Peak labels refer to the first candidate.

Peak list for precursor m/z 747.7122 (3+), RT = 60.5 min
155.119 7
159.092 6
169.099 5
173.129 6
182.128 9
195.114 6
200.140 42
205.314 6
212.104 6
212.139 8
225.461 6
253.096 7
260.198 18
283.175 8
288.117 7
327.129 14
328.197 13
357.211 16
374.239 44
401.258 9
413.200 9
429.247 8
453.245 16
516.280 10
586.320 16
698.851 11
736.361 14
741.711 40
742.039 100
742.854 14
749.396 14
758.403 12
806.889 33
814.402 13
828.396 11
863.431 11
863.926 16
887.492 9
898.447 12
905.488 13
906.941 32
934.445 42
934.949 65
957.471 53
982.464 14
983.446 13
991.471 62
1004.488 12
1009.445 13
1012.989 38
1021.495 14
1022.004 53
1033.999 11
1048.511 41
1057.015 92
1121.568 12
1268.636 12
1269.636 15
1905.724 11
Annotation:
mz,ion
182.128,b2-H2O
200.140,b2
260.198,y2
327.129,int(PDN)
328.197,b3
357.211,y3-NH3
374.239,y3
429.247,b4
453.245,y7++
516.280,b5
586.320,y5
698.851,y11++
741.711,precursor-H2O+++
742.039,precursor-NH3+++
749.396,y6
758.403,b7
806.889,y13++
828.396,b14++
863.431,y14++
863.926,y14++ isotope
905.488,y7
906.941,y15++
934.445,b16++
934.949,b16++ isotope
957.471,y16++
982.464,b17-H2O++
991.471,b17++
1012.989,y17-NH3++
1021.495,y17++
1048.511,y18-NH3++
1057.015,y18++
1121.568,y9
1268.636,y10
1269.636,y10 isotope
First choice: KAQTSLESQFTDRYPDNLK
Estimated confidence: 99%
Elemental formula: C97H153N27O34 | Calculated monoisotopic mass: 2240.1073 Da | Error: +3.3 ppm | Share of listed intensity explained: 78% | Bond coverage: 15 of 18 | From protein: Thyroid transcription factor 1-associated protein 26 (CCDC59, Q9P031) | Organism: Homo sapiens | Neutral mass: 2240.115 Da

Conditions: Sampled organism(s): Homo sapiens. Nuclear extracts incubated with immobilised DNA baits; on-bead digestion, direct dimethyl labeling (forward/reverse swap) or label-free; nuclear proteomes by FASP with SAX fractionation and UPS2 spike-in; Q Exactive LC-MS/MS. Digestion: trypsin. Fragment ions were generated by HCD.